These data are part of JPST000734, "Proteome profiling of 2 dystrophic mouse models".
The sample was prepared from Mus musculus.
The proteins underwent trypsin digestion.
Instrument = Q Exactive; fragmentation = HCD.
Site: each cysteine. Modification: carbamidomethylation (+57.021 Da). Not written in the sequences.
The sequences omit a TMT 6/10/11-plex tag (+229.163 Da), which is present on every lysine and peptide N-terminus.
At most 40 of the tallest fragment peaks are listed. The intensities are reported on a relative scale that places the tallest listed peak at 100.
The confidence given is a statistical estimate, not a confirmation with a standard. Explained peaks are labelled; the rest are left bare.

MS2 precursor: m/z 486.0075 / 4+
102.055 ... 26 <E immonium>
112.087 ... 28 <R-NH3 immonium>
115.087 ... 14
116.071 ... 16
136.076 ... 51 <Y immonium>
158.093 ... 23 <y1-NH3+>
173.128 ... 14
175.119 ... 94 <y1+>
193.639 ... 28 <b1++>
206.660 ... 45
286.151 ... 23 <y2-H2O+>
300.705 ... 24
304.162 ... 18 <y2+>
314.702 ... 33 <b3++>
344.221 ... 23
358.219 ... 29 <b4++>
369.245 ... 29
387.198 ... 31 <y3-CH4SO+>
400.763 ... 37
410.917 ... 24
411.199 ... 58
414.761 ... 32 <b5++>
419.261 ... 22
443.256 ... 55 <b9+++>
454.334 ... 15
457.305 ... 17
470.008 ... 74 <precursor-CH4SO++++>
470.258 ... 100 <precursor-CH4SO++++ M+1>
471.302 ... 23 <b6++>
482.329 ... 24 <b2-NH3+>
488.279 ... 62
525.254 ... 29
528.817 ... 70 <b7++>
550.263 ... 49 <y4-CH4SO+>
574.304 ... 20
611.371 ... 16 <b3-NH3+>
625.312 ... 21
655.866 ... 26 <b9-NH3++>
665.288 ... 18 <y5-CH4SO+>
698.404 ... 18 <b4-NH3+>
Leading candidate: RIESLIDRDYM[Oxidation]ER
Assignment confidence: 99%
Modified residues: oxidation on M11
Monoisotopic mass: 1939.9989 Da
Precursor mass error: +1.1 ppm
Explained intensity: 65%
Residues the ladder does not order: I2-E3, R8-D9, Y10-M11